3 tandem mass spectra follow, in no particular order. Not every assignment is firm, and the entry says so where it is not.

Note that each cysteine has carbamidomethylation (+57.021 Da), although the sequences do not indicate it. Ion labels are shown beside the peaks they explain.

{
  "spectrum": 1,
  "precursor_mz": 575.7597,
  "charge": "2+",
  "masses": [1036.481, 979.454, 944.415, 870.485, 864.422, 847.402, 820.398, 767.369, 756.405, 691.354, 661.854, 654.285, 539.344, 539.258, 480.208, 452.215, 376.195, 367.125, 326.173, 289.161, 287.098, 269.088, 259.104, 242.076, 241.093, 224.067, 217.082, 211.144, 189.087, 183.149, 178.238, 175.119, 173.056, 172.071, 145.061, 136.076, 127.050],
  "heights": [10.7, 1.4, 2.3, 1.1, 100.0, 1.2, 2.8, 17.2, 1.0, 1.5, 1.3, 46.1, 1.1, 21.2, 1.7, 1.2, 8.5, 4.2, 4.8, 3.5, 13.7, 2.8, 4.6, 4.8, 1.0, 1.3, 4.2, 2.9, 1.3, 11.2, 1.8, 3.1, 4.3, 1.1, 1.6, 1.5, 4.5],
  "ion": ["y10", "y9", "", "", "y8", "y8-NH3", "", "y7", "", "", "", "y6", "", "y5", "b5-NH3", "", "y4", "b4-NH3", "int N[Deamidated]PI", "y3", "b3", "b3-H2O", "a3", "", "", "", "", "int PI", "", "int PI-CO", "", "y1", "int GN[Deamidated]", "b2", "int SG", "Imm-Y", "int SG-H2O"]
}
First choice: NGN[Deamidated]PIDYSGGR
Chance of being right: 0.75
Other contenders: N[Deamidated]GNPIDYSGGR (prob. 0.20)
Precursor neutral mass: 1149.505 Da

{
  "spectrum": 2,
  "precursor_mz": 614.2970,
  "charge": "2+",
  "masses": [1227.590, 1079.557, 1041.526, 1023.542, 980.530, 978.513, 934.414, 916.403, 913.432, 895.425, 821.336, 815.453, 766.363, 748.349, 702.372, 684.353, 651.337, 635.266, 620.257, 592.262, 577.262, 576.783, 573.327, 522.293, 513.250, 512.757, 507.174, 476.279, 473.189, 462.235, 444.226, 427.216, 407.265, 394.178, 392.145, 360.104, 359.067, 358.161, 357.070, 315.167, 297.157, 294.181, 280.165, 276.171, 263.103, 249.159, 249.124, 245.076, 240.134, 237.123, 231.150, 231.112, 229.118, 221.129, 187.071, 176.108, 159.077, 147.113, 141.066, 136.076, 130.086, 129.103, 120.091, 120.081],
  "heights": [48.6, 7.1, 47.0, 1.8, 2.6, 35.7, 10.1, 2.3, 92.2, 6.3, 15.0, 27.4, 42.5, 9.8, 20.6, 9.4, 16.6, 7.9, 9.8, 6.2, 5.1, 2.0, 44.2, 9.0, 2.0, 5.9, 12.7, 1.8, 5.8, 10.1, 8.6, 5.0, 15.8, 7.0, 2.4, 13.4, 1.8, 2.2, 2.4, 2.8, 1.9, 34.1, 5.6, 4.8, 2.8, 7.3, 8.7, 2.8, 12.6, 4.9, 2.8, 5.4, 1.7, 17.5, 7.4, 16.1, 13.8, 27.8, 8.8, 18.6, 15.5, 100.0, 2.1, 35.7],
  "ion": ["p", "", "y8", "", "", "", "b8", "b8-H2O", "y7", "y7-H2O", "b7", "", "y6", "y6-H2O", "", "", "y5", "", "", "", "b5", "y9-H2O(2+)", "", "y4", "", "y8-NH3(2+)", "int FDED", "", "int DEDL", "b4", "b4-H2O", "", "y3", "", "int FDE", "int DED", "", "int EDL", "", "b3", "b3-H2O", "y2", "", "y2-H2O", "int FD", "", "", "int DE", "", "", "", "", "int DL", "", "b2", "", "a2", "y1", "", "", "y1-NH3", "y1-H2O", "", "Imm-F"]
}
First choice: GEKFDEDLFK
Chance of being right: 0.99
Other contenders: none
Formula: C56H82N12O19
Precursor neutral mass: 1226.579 Da
Specificity: one end was not made by the enzyme

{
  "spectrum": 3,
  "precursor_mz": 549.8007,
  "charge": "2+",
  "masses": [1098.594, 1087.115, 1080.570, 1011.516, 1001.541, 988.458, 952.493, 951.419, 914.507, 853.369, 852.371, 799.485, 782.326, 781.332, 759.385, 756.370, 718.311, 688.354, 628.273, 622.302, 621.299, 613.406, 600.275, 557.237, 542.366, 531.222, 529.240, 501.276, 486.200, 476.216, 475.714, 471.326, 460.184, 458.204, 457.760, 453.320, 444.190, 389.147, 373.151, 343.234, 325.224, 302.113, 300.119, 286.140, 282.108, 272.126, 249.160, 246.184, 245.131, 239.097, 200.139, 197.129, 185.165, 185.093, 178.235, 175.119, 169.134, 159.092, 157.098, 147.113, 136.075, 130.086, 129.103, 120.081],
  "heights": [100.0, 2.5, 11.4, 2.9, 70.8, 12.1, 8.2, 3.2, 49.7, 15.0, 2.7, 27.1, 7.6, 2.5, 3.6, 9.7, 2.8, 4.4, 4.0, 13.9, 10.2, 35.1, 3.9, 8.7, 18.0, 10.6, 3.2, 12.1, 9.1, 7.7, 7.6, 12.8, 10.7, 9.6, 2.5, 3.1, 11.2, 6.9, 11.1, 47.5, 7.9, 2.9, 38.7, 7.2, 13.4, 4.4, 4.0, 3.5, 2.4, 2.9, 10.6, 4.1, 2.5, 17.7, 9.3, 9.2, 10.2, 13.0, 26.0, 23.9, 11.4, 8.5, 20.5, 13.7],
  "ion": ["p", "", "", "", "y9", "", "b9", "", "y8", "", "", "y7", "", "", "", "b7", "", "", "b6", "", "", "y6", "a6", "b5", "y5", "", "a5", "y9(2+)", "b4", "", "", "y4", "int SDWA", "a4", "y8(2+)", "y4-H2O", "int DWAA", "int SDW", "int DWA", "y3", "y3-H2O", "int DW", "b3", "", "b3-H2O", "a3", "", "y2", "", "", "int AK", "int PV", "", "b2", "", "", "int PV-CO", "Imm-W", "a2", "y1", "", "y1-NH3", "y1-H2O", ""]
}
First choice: PSDWAAKPVK
Chance of being right: 0.99
Other contenders: none
Formula: C51H79N13O14
Precursor neutral mass: 1097.587 Da
Specificity: one end was not made by the enzyme

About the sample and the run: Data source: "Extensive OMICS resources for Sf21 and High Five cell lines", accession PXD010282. The study covers Spodoptera frugiperda and Trichoplusia ni. The protease here was trypsin. These are deconvoluted peaks, so an ion of higher charge, the precursor included, can appear at its 1+ m/z.